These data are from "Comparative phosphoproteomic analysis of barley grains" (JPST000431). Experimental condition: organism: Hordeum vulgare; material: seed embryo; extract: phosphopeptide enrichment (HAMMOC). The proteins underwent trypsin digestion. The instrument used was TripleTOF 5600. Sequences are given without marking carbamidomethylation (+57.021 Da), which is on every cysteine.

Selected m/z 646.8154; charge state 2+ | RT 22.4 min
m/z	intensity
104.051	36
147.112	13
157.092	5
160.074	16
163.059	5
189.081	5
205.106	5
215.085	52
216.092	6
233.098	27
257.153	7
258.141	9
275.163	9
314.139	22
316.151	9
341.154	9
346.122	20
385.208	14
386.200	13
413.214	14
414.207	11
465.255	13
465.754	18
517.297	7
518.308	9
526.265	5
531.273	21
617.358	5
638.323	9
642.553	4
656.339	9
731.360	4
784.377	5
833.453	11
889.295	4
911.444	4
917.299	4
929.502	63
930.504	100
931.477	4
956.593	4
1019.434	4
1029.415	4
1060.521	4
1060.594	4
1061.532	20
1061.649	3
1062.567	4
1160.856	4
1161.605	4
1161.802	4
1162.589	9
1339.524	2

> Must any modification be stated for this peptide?
Nope.

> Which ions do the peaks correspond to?
y1 +K = 147.11, y4 +IEQ = 517.30, y8 = 929.50, y8(2+) = 465.26, y9 +M = 1060.52, y10 +T = 1161.61, b2 +MT = 233.10, y2-NH3 = 258.14, y3-H2O = 386.20, b2-H2O = 215.09, b3-H2O = 346.12, a2 = 205.11, int(PTD) = 314.14, int(TDV) = 316.15, imm(M) = 104.05

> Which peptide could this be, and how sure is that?
MTMPTDVIEQK (99%)

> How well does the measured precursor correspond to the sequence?
With a calculated m/z of 646.8149, the error comes to +0.8 ppm.